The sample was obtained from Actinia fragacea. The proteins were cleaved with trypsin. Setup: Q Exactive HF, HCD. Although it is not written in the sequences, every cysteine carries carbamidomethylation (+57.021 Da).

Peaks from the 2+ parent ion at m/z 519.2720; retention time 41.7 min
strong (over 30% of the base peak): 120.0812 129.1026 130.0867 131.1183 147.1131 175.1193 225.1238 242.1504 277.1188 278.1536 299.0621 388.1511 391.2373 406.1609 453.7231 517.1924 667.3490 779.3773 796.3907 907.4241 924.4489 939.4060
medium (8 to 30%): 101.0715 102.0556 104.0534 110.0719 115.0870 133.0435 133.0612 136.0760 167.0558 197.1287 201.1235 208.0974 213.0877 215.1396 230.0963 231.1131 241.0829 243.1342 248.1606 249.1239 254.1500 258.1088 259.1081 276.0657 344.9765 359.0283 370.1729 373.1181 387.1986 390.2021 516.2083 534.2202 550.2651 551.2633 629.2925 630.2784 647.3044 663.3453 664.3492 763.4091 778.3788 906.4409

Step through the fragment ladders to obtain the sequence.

For precursor m/z 519.2720 and charge 2+: neutral mass 1036.529 Da.

Start at 19.018 (water plus a proton) and follow the y series from the C-terminus:
y1 147.1131: +128.0953 = K
y2 278.1536: +131.0405 = M
y3 391.2373: +113.0837 = L/I
y5 667.3490: +276.1117 = a gap that could be E + F
y6 796.3907: +129.0417 = E
y7 924.4489: +128.0582 = Q
Delta (MH+ - last y): 113.09 = L/I

b series, read from the N-terminus, beginning at a proton (1.007):
b2 242.1504: +241.1431 = a gap that could be L/I + Q
b? 647.3044: +405.1540 = an unassigned stretch
The gap from the last b ion to the whole peptide (MH+, less water) is 372.22, which corresponds to an unassigned stretch

These singly charged ions give only part of the sequence: LQE[276.1117]LMK. Any L could be I.

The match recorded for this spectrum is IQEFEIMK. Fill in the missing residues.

FE weighs 276.111, for the gap of 276.1117.
The peptide's calculated mass is 1036.526 Da.

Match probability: 0.99
What each peak is:
y1: 147.1131
y2: 278.1536
y3: 391.2373
y5: 667.3490
y6: 796.3907
y7: 924.4489
b2: 242.1504
b5: 647.3044
y1-18: 129.1026
y1-17: 130.0867
y6-18: 778.3788
y7-18: 906.4409
y7-17: 907.4241
y7-18^2: 453.7231
b2-17: 225.1238
b5-18: 629.2925
b5-17: 630.2784
internal EI-28: 215.1396
internal EI: 243.1342
internal EF-28: 249.1239
internal QE: 258.1088
internal EF-18: 259.1081
internal EF: 277.1188
internal EFE-18: 388.1511
internal FEI: 390.2021
internal EFE: 406.1609
internal QEFE: 534.2202
imm Q: 101.0715
imm E: 102.0556
imm M: 104.0534
imm F: 120.0812